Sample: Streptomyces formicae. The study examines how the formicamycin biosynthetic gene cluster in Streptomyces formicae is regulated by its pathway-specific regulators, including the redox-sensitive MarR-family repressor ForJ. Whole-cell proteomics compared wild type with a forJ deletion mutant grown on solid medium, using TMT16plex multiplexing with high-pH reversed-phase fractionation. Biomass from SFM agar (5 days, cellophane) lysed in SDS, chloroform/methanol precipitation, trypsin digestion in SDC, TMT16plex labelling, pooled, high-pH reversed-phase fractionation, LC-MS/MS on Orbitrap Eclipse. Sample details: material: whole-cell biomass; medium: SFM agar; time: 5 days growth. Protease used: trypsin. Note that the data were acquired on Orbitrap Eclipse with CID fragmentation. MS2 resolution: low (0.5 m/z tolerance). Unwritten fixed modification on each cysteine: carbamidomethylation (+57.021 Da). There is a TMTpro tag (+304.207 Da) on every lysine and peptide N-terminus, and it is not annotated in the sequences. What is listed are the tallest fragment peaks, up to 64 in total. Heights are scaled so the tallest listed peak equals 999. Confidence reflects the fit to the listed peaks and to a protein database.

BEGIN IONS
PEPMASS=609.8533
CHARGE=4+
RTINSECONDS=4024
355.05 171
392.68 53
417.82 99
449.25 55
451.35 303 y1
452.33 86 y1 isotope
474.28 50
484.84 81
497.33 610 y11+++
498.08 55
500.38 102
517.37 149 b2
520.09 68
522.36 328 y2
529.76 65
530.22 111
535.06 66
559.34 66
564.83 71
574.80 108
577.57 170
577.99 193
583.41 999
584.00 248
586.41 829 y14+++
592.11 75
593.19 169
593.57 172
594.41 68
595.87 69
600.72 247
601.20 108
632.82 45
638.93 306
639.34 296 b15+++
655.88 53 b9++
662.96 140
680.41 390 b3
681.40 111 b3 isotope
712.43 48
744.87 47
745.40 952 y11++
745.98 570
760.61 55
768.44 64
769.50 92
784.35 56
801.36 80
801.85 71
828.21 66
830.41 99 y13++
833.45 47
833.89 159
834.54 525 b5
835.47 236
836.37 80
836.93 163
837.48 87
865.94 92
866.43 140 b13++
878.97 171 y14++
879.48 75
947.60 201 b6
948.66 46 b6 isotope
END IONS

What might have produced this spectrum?
VLYPGLPEHPGHEIAAK
Match confidence: secure, 99%